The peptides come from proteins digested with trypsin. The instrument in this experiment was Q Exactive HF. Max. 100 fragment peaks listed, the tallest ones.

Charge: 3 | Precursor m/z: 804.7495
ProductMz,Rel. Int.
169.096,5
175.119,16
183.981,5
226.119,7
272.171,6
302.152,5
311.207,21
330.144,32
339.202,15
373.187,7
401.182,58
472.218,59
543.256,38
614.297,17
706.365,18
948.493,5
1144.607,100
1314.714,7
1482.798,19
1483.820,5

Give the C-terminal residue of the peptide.
Arginine, i.e. R.

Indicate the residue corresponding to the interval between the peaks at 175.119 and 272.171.
The gap amounts to 97.052; the matching residue is proline (P) at residue mass 97.053.

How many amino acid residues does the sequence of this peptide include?
Peptide length = 25 residues.

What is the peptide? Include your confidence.
[Gln->pyro-Glu]-QAFAAAAASSAPAGLPVELPEHAPR [confident]

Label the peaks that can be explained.
1144.607 (y10); 472.218 (b5); 401.182 (b4); 543.256 (b6); 330.144 (b3); 1482.798 (y14); 706.365 (y6); 614.297 (b7); 175.119 (y1); 339.202 (PAGL internal); 226.119 (PAG internal); 1314.714 (y12); 373.187 (a4); 272.171 (y2); 169.096 (AP internal); 302.152 (a3); 948.493 (y8)

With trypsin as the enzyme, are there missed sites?
None present.

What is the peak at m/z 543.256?
The ion observed at m/z 543.256 is b6. It represents the first 6 residues (QAFAAA), charge 1+.

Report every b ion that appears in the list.
b3, b4, b5, b6 and b7.

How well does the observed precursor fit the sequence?
theoretical_mz=804.7484; error=+1.4 ppm.